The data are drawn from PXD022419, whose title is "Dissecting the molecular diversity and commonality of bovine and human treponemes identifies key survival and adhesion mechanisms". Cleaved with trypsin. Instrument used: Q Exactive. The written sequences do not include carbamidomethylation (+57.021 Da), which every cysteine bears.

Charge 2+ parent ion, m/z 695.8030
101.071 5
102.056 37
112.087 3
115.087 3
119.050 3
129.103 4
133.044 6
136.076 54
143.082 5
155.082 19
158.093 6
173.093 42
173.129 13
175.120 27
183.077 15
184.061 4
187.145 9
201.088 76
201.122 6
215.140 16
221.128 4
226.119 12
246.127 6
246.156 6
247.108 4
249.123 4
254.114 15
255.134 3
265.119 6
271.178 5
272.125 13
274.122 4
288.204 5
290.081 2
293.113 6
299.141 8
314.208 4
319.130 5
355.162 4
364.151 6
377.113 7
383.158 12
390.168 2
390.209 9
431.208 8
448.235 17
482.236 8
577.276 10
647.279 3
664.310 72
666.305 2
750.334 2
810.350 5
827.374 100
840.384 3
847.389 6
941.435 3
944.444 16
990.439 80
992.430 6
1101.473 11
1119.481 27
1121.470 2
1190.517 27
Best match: EAAEYYSECLR 99%
Bond coverage: 9 of 10 | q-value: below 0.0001 | Protein: Tetratricopeptide repeat protein (HMPREF9195_00105, A0AA87NNY9) | Position in protein: 88-98 | Order taken from the database: E1-A2
Ions assigned:
a_1	102.056
imm R-NH3	112.087
internal AA-CO	115.087
imm C(cam)	133.044
imm Y	136.076
internal AA	143.082
y_1-NH3	158.093
a_2	173.093
y_1	175.120
b_2-H2O	183.077
b_2	201.088
internal CL-CO	246.127
b_3-H2O	254.114
internal EY-CO	265.119
y_2-NH3	271.178
b_3	272.125
internal CL	274.122
y_2	288.204
internal EC	290.081
internal EY	293.113
internal AEY	364.151
internal SEC	377.113
b_4-H2O	383.158
y_3-NH3	431.208
y_3	448.235
y_4	577.276
y_5-NH3	647.279
y_5	664.310
y_6-NH3	810.350
y_6	827.374
y_7	990.439
y_8-H2O	1101.473
y_8	1119.481
y_9	1190.517